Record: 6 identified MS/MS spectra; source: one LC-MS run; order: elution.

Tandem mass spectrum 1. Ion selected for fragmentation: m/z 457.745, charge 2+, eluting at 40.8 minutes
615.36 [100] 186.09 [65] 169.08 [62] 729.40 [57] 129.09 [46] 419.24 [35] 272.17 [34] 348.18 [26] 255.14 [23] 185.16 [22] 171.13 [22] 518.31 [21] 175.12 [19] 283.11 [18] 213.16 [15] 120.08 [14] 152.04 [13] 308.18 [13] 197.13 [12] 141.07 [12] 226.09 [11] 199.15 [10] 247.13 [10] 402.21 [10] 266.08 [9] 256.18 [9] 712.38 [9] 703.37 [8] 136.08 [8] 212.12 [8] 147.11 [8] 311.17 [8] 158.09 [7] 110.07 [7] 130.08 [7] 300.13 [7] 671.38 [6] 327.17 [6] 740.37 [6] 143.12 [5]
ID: GQNPVFPR, very high
Peak identities: 120.08 (imm F); 158.09 (a2); 175.12 (y1); 186.09 (b2); 197.13 (int(PV)); 255.14 (y2-NH3); 272.17 (y2); 283.11 (b3-NH3); 300.13 (b3); 308.18 (y5++); 311.17 (int(NPV)); 402.21 (y3-NH3); 419.24 (y3); 518.31 (y4); 615.36 (y5); 712.38 (y6-NH3); 729.40 (y6); 740.37 (b7)

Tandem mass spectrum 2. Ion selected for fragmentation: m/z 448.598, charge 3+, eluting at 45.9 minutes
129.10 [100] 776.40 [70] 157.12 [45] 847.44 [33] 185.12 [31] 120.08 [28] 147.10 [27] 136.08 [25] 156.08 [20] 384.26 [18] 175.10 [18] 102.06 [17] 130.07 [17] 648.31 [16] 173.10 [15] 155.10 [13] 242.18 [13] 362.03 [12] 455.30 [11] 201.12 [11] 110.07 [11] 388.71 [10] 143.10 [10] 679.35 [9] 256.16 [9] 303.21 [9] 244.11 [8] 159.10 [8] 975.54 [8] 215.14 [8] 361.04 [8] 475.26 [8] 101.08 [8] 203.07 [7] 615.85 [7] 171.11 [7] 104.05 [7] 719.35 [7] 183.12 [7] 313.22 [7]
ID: IAALKAPGFGDRK, very high
Peak identities: 120.08 (imm F); 303.21 (y2); 384.26 (int(AALK)); 388.71 (y7++); 475.26 (y4); 615.85 (y12++); 679.35 (y6); 776.40 (y7); 847.44 (y8); 975.54 (y9)

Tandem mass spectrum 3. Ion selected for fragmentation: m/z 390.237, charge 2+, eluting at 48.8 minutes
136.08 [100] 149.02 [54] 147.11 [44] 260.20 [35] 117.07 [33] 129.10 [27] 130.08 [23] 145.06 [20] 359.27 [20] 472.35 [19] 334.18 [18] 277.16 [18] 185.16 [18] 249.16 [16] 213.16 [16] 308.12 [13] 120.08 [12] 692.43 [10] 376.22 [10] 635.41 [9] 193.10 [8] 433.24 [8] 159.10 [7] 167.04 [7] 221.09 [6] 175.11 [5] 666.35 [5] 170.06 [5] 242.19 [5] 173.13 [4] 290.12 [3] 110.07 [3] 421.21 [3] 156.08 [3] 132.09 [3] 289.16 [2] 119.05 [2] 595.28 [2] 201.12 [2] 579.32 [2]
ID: SGYIVIK, very high
Peak identities: 129.10 (y1-H2O); 130.08 (y1-NH3); 136.08 (imm Y); 145.06 (b2); 147.11 (y1); 185.16 (int(IV-CO)); 193.10 (int(GY-CO)); 213.16 (int(IV)); 221.09 (int(GY)); 242.19 (y2-H2O); 249.16 (int(YI-CO)); 260.20 (y2); 277.16 (int(YI)); 290.12 (b3-H2O); 308.12 (b3); 334.18 (int(GYI)); 359.27 (y3); 376.22 (int(YIV)); 421.21 (b4); 433.24 (int(GYIV)); 472.35 (y4); 635.41 (y5); 692.43 (y6)

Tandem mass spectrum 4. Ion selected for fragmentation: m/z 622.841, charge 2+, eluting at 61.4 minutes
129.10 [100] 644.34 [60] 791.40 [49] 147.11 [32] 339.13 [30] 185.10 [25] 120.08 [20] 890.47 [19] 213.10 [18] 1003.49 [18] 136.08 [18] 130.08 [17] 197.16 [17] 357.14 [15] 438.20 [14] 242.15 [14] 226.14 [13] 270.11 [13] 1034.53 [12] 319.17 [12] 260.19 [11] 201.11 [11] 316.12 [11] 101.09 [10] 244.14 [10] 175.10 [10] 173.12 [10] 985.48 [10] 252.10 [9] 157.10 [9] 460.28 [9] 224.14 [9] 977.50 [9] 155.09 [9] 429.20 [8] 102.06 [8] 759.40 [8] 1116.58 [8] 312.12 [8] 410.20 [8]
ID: KIEDAIDEAIK, high
Peak identities: 129.10 (y1-H2O); 460.28 (y4); 985.48 (b9); 1003.49 (y9); 1116.58 (y10)

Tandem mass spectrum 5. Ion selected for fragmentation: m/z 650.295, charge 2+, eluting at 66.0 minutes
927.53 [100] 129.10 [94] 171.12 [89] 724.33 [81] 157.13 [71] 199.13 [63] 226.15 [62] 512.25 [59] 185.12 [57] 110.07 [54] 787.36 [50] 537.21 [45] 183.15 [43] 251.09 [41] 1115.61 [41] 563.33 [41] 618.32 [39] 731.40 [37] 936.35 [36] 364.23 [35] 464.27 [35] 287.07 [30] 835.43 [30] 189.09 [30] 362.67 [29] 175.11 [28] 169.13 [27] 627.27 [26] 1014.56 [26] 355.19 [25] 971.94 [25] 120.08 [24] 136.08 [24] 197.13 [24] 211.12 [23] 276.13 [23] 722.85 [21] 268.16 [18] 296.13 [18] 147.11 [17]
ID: LLHC[Methylthio]PSHLGC[Methylthio]K, high
Peak identities: 110.07 (imm H); 129.10 (y1-H2O); 364.23 (b3); 537.21 (y9++); 787.36 (y7); 936.35 (y8)

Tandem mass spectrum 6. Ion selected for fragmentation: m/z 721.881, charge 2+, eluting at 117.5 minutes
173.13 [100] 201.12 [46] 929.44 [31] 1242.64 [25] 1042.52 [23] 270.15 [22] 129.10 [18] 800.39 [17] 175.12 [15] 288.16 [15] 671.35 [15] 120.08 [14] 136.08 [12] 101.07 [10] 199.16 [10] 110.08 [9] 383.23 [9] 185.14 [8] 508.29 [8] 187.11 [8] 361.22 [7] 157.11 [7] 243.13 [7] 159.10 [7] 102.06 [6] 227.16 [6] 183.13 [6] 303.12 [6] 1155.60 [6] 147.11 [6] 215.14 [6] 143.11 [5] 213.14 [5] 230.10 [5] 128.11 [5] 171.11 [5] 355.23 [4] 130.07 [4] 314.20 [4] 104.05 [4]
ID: TVSLLEEYFSVR, very high
Peak identities: 120.08 (imm F); 136.08 (imm Y); 157.11 (y1-H2O); 173.13 (a2); 175.12 (y1); 201.12 (b2); 215.14 (int(LE-CO)); 243.13 (int(LE)); 270.15 (b3-H2O); 288.16 (b3); 361.22 (y3); 383.23 (b4-H2O); 508.29 (y4); 671.35 (y5); 800.39 (y6); 929.44 (y7); 1042.52 (y8); 1155.60 (y9); 1242.64 (y10)

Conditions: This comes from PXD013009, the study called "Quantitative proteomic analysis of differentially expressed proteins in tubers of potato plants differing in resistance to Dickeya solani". The sample analysed here came from Solanum tuberosum. The study compares tuber proteomes of potato cultivars and diploid Solanum hybrid clones that are highly resistant or susceptible to the soft-rot bacterium Dickeya solani. Tubers were wounded and inoculated with bacteria, mock-inoculated with water, or left intact, and sampled 8 hours later for label-free proteomics. Experimental condition: material: tuber tissue. Protease used: trypsin. Instrument of acquisition: Q Exactive.